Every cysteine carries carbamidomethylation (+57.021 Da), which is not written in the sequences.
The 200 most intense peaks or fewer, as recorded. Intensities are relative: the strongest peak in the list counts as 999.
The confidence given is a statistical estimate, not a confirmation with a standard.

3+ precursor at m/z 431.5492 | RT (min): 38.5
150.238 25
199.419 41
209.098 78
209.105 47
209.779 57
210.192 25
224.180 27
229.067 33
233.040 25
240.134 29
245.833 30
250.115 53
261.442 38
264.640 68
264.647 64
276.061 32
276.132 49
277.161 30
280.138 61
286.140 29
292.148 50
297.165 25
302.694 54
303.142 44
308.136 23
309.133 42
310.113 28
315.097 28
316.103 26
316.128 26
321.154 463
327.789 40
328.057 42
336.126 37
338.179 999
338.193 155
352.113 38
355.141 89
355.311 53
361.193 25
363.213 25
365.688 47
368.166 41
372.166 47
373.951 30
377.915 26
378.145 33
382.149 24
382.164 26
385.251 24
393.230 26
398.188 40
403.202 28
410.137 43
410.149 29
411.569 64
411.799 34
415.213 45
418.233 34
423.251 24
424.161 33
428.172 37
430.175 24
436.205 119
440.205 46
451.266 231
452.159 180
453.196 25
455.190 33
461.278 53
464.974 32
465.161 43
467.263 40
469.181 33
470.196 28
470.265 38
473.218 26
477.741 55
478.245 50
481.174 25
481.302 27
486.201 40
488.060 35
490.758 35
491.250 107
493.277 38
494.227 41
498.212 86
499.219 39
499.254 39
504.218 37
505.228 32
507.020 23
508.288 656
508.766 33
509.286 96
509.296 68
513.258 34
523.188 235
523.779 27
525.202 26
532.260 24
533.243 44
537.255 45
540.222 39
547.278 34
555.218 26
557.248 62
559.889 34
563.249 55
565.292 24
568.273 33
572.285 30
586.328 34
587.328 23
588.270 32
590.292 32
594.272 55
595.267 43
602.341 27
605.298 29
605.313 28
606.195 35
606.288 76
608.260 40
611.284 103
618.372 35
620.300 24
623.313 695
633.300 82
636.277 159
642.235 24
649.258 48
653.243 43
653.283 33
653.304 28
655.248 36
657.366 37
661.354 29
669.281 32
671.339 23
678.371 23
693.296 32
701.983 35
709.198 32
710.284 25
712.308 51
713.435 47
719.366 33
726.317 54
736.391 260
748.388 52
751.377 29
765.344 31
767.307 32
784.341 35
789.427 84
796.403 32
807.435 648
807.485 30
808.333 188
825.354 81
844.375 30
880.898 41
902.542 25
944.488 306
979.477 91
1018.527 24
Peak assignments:
  338.179 y2+ +YR
  451.266 y3+ +L
  508.288 y4+ +G
  623.313 y5+ +D
  736.391 y6+ +L
  807.435 y7+ +A
  944.488 y8+ +H
  486.201 b4+
  557.248 b5+ +A
  605.298 y5-H2O+
  606.288 y5-NH3+
  719.366 y6-NH3+
  789.427 y7-H2O+
  499.254 y9-H2O++
  469.181 b4-NH3+
  540.222 b5-NH3+
  653.304 b6-NH3+
  825.354 b8-NH3+
  250.115 a2+
  321.154 a3+
  280.138 int. AHA
  286.140 int. LDG
  372.166 int. YAH
  509.296 y4+ 13C
Assignment: NYAHALDGLYR, secure, 99%
Modifications: none
Calculated monoisotopic mass: 1291.6309 Da
Backbone bonds with an ion: 7 of 10
Source protein: Mitochondrial dicarboxylate carrier (SLC25A10, Q9UBX3)
Position in protein: 140-150
Protein's organism: Homo sapiens
Precursor neutral mass: 1291.626 Da

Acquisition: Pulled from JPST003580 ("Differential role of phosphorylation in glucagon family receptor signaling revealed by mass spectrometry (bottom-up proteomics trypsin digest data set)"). Origin (species): Homo sapiens. The sample: strain: FreeStyle 293-F; material: cells; treatment: vehicle (DMSO); time: 10 min. Enzyme used for proteolysis: trypsin.